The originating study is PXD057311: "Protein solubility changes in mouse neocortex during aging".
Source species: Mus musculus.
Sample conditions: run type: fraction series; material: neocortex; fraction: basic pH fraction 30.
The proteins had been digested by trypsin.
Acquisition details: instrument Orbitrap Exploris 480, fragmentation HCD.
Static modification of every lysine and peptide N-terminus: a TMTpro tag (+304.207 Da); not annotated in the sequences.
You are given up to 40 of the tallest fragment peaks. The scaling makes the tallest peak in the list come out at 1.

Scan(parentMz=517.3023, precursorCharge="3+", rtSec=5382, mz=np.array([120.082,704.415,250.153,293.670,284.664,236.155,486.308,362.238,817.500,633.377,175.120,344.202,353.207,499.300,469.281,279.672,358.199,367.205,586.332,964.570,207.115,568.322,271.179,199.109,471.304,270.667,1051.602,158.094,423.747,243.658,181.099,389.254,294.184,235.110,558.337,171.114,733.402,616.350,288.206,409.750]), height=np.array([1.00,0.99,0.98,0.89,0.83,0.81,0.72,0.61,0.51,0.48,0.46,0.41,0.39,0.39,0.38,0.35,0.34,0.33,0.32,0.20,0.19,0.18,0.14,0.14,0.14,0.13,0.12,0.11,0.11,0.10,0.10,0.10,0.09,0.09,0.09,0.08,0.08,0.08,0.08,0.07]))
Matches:
#1 GHSFLAFPTLR (high, 99%)
Molecular formula: C67[13C]7H113N17[15N]2O17
Precursor mass error: +7.3 ppm
From protein: Agrin (Agrn, A2ASQ1)
Location: 1261-1271
Precursor neutral mass: 1548.885 Da
Assigned peaks:
mz,ion
175.120,y1
288.206,y2
389.254,y3
486.308,y4
243.658,y4++
633.377,y5
704.415,y6
817.500,y7
964.570,y8
1051.602,y9
362.238,b1
499.300,b2
250.153,b2++
586.332,b3
293.670,b3++
733.402,b4
367.205,b4++
423.747,b5++
158.094,y1-NH3
271.179,y2-NH3
469.281,y4-NH3
616.350,y5-NH3
344.202,y6-NH3++
568.322,b3-H2O
284.664,b3-H2O++
358.199,b4-H2O++
471.304,a2
558.337,a3
171.114,int(PT-CO)
181.099,int(PT-H2O)
199.109,int(PT)
207.115,int(SF-CO)
235.110,int(SF)
120.082,F immonium